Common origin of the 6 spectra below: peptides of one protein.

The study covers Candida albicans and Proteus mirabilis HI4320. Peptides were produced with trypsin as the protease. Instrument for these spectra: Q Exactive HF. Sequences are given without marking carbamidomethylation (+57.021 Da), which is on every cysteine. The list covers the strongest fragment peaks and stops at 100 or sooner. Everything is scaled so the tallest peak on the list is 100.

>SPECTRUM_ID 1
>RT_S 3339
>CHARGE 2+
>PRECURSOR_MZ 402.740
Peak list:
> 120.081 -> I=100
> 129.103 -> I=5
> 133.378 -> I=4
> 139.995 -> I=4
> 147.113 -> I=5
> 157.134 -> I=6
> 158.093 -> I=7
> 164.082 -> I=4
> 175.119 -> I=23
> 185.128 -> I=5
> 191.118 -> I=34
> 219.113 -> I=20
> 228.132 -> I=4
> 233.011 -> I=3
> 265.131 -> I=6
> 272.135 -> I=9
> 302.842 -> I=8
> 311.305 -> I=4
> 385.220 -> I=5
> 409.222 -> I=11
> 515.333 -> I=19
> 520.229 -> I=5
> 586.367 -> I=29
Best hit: AFALLNR
Certainty: probable
Peak assignments:
175.119: y1
515.333: y4
586.367: y5
219.113: b2
158.093: y1-NH3
272.135: b3-H2O
385.220: b4-H2O
191.118: a2
157.134: internal AL-CO
185.128: internal AL
228.132: internal LN
120.081: imm(F)

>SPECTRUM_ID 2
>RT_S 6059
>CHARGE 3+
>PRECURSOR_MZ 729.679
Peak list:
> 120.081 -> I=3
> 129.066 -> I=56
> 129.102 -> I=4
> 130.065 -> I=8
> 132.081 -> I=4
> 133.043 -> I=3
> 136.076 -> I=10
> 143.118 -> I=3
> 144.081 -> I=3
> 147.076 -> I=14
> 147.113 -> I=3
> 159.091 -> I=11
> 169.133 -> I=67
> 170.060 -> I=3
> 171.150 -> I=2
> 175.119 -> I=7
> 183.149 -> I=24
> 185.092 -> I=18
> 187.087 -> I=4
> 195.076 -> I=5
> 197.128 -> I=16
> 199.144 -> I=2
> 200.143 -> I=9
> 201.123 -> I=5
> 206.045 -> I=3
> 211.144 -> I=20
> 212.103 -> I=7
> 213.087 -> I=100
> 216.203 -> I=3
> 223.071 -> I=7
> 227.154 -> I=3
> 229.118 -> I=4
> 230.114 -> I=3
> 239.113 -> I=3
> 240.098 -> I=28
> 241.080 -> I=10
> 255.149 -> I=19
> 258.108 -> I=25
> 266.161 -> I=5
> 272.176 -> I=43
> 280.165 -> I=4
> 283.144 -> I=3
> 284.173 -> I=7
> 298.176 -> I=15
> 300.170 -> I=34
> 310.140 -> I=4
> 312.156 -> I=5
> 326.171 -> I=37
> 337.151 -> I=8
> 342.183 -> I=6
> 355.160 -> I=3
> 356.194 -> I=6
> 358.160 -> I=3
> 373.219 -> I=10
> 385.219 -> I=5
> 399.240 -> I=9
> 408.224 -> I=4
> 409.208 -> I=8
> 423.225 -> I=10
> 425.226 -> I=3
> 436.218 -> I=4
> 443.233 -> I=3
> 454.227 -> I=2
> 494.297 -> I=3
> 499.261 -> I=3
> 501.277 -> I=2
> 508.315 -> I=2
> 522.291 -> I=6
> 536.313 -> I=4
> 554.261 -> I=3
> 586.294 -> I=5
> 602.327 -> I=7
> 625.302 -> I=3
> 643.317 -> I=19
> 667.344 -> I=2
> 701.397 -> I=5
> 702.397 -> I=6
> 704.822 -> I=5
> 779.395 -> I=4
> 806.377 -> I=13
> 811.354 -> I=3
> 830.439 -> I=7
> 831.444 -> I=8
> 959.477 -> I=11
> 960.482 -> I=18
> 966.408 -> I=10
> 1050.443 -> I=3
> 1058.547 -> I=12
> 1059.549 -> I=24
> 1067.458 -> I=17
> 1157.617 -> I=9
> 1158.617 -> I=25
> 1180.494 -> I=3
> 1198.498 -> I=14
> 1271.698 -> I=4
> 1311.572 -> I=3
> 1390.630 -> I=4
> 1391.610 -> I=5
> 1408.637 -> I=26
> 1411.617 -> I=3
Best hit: EQPVPDIPIMTCYGSNTHK
Certainty: confident
Peak assignments:
147.113: y1
284.173: y2
385.219: y3
499.261: y4
586.294: y5
643.317: y6
806.377: y7
966.408: y8
1067.458: y9
1198.498: y10
1311.572: y11
1408.637: y12
704.822: y12^2+
258.108: b2
355.160: b3
454.227: b4
779.395: b7
129.102: y1-H2O
266.161: y2-H2O
625.302: y6-H2O
1050.443: y9-NH3
1180.494: y10-H2O
1390.630: y12-H2O
1391.610: y12-NH3
240.098: b2-H2O
241.080: b2-NH3
337.151: b3-H2O
436.218: b4-H2O
230.114: a2
312.156: internal VPD
326.171: internal PDI
342.183: internal PIM
409.208: internal PVPD
423.225: internal PDIP
443.233: internal PIMT
522.291: internal PVPDI
667.344: internal PDIPIM
133.043: imm(C(cam))
136.076: imm(Y)
Likely interfering peptide: WLVVEEVTQPTR/2 at m/z 728.89, with y1 175.119, b2 300.170, y3 373.219, b3 399.240, y4 501.277, y5 602.327, y6 701.397, y7 830.439, y8 959.477, y9 1058.547, y10 1157.617

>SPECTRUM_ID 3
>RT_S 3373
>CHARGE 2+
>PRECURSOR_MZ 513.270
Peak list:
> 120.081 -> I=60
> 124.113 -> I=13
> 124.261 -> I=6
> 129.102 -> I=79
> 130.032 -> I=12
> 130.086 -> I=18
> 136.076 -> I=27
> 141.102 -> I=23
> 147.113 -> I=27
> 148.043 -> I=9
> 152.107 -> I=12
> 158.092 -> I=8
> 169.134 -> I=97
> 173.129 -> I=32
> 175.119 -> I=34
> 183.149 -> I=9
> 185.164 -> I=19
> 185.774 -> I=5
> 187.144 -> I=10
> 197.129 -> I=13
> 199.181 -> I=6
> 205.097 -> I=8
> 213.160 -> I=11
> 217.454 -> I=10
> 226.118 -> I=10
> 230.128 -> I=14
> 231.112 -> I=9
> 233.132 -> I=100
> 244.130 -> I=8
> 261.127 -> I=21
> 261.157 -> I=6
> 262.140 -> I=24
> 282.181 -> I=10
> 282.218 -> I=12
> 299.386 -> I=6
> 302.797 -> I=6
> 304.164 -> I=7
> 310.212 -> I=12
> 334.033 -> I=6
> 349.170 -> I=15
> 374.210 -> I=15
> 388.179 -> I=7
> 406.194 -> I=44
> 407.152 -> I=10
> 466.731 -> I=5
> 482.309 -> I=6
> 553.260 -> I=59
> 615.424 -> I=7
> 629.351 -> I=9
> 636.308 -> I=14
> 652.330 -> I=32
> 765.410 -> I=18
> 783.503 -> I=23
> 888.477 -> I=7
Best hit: M[Oxidation]IIVFGSDK
Certainty: confident
Peak assignments:
147.113: y1
262.140: y2
349.170: y3
406.194: y4
553.260: y5
652.330: y6
765.410: y7
261.127: b2
374.210: b3
129.102: y1-H2O
130.086: y1-NH3
244.130: y2-H2O
388.179: y4-H2O
197.129: b2-CH4SO
310.212: b3-CH4SO
233.132: a2
185.164: internal IV-CO
205.097: internal FG
213.160: internal IV
304.164: internal VFG
407.152: internal FGSD
120.081: imm(F)

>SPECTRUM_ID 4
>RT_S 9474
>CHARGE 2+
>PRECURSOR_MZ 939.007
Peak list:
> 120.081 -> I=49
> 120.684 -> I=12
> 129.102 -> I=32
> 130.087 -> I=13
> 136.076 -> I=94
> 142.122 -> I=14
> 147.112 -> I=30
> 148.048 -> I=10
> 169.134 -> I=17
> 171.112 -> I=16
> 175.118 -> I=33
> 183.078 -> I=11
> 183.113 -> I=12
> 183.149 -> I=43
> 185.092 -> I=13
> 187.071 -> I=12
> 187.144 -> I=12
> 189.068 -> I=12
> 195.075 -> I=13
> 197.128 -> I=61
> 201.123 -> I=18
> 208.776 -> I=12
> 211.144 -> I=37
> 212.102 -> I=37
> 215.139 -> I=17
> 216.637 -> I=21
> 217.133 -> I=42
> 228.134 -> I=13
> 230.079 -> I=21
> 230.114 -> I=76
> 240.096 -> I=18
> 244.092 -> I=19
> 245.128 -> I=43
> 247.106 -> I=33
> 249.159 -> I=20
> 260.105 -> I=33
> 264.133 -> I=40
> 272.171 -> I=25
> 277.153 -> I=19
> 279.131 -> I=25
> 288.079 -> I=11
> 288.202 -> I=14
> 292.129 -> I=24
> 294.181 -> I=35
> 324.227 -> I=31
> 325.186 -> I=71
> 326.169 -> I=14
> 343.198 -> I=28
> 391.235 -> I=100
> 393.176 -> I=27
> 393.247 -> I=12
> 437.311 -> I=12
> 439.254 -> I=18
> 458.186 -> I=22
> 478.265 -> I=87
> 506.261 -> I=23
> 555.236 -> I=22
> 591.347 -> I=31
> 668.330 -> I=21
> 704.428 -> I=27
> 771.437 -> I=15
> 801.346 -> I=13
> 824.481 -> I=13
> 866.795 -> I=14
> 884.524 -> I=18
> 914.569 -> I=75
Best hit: ITQYLNDDPLLLSPFK
Certainty: confident
Peak assignments:
147.112: y1
294.181: y2
391.235: y3
478.265: y4
591.347: y5
704.428: y6
914.569: y8
215.139: b2
343.198: b3
506.261: b4
129.102: y1-H2O
130.087: y1-NH3
277.153: y2-NH3
197.128: b2-H2O
325.186: b3-H2O
326.169: b3-NH3
187.144: a2
183.113: internal LS-H2O
183.149: internal PL-CO
185.092: internal SP
201.123: internal LS
211.144: internal PL
212.102: internal TQ-H2O
217.133: internal PF-CO
228.134: internal LN
230.114: internal TQ
245.128: internal PF
264.133: internal QY-CO
292.129: internal QY
324.227: internal PLL
393.176: internal TQY
437.311: internal PLLL
439.254: internal DPLL
458.186: internal LNDD
120.081: imm(F)
136.076: imm(Y)

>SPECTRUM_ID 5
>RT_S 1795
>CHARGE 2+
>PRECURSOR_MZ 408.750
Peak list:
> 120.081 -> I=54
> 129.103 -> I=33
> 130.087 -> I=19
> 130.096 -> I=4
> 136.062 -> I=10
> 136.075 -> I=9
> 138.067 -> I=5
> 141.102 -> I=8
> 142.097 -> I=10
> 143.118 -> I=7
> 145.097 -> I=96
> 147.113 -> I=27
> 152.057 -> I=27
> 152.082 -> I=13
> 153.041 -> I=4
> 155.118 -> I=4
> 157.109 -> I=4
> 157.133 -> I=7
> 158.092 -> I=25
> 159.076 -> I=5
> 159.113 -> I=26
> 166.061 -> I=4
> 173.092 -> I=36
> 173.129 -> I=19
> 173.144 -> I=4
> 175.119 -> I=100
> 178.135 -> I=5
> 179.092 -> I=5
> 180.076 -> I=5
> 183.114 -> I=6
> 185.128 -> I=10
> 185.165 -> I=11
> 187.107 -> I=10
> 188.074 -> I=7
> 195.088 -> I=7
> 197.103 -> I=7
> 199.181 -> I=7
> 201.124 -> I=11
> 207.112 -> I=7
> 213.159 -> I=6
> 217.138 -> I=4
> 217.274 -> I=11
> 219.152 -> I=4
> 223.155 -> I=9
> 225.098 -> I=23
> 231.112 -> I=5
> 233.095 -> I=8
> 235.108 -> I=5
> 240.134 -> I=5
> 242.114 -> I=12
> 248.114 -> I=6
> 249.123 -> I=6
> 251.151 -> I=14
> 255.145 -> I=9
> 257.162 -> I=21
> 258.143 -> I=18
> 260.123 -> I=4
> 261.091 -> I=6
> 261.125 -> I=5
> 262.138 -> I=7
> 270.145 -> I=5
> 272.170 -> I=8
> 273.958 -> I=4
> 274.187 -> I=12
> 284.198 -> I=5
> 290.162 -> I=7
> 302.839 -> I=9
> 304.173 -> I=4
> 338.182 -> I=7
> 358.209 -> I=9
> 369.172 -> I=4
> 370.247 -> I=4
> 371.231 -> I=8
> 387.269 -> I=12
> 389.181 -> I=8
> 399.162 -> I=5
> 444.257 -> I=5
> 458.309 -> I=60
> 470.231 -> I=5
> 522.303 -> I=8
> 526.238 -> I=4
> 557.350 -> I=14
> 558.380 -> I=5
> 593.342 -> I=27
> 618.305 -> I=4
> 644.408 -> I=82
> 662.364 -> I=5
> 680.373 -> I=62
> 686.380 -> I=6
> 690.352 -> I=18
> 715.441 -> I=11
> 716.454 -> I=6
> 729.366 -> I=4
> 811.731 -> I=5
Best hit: TASVALVR
Certainty: confident
Peak assignments:
175.119: y1
274.187: y2
387.269: y3
458.309: y4
644.408: y6
715.441: y7
173.092: b2
260.123: b3
157.109: y1-H2O
158.092: y1-NH3
257.162: y2-NH3
370.247: y3-NH3
242.114: b3-H2O
145.097: a2
240.134: internal ASV-H2O
258.143: internal ASV
284.198: internal VAL
371.231: internal SVAL

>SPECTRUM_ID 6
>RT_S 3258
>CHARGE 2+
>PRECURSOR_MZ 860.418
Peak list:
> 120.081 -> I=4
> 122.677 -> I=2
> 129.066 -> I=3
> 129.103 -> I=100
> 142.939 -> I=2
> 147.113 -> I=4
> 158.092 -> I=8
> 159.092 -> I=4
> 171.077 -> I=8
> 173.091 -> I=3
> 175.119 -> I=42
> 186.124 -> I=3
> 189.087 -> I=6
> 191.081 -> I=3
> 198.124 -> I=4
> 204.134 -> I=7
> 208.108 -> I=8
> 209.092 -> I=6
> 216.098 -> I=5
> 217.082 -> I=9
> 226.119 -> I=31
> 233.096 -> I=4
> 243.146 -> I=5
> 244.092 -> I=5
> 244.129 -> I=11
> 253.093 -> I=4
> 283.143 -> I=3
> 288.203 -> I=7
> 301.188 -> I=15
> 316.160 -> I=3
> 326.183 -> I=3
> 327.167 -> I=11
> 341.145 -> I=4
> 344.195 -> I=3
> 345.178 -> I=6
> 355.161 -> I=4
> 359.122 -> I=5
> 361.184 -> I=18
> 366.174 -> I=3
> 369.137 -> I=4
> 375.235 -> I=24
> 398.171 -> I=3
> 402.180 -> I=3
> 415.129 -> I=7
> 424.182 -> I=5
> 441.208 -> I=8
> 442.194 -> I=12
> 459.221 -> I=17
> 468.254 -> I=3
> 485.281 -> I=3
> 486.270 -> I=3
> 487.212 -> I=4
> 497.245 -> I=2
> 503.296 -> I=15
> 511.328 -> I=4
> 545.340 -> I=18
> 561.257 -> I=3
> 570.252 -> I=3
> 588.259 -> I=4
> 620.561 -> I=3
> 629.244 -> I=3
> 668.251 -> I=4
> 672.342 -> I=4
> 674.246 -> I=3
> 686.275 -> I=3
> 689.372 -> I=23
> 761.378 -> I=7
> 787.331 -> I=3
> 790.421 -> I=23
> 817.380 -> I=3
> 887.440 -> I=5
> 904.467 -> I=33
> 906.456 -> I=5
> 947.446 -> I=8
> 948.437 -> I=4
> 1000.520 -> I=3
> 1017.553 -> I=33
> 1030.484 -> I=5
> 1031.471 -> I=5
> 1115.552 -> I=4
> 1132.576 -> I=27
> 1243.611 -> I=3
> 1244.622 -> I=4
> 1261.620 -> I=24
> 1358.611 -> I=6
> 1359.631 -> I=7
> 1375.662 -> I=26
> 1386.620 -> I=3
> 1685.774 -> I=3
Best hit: TDKNEDLNTWQSLR
Certainty: confident
Peak assignments:
175.119: y1
288.203: y2
375.235: y3
503.296: y4
689.372: y5
790.421: y6
904.467: y7
1017.553: y8
1132.576: y9
1261.620: y10
1375.662: y11
217.082: b2
345.178: b3
459.221: b4
588.259: b5
1031.471: b9
158.092: y1-NH3
485.281: y4-H2O
486.270: y4-NH3
672.342: y5-NH3
887.440: y7-NH3
1000.520: y8-NH3
1115.552: y9-NH3
1243.611: y10-H2O
327.167: b3-H2O
441.208: b4-H2O
442.194: b4-NH3
570.252: b5-H2O
189.087: a2
216.098: internal NT
243.146: internal KN
244.092: internal NE
244.129: internal DK
359.122: internal NED
402.180: internal NTW
487.212: internal DKNE
159.092: imm(W)
1244.622: y10-H2O iso1

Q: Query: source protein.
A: Plasmid stability/partitioning protein (PMIP34, B1VJ75, Proteus mirabilis).

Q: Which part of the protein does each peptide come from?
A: MIIVFGSDK (1-9), TASVALVR (29-36), TDKNEDLNTWQSLR (37-50), EQPVPDIPIMTCYGSNTHK (52-70), AFALLNR (138-144), ITQYLNDDPLLLSPFK (157-172).

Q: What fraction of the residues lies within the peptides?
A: In residues: 73 of 220, or 33%.